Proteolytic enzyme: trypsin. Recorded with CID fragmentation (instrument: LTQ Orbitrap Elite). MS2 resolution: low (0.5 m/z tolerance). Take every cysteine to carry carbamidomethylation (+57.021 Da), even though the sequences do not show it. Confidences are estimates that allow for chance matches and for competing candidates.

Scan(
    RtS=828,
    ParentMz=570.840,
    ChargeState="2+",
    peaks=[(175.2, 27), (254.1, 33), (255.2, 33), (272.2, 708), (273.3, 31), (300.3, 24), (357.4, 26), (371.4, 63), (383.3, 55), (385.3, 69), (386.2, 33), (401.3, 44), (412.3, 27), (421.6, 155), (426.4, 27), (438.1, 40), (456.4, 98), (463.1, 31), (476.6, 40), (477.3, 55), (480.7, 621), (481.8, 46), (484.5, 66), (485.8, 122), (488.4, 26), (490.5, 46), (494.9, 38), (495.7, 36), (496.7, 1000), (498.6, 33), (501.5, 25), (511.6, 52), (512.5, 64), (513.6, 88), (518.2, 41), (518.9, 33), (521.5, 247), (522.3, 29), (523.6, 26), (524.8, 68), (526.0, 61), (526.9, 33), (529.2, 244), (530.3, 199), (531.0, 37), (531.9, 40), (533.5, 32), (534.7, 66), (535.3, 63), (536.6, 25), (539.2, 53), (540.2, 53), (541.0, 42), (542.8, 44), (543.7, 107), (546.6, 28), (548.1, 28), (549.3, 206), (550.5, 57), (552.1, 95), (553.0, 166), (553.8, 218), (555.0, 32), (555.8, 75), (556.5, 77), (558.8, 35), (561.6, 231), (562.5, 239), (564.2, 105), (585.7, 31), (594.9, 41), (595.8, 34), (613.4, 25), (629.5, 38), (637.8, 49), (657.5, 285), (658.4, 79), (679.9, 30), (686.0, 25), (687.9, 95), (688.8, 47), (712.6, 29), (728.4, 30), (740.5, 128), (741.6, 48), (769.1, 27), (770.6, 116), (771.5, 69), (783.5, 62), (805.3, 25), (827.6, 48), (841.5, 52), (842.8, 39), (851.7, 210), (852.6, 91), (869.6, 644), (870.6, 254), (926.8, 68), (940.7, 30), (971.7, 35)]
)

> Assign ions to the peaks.
175.2,y1
272.2,a3 or y2
300.3,b3
383.3,y3-18
401.3,y3
421.6,y7(2+)
456.4,a5
521.5,y9(2+)
529.2,y4
657.5,y5
658.4,y5 iso1
740.5,b7
741.6,b7 iso1
770.6,y6
771.5,y6 iso1
851.7,b8-18
852.6,b8-18 iso1
869.6,b8
870.6,b8 iso1

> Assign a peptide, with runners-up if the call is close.
#1 VAEALKKEPR (very strong, 99%)

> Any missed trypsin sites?
missed=2; after K6 and K7.

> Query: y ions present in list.
y1, y3, y4, y5, y6, y7 and y9.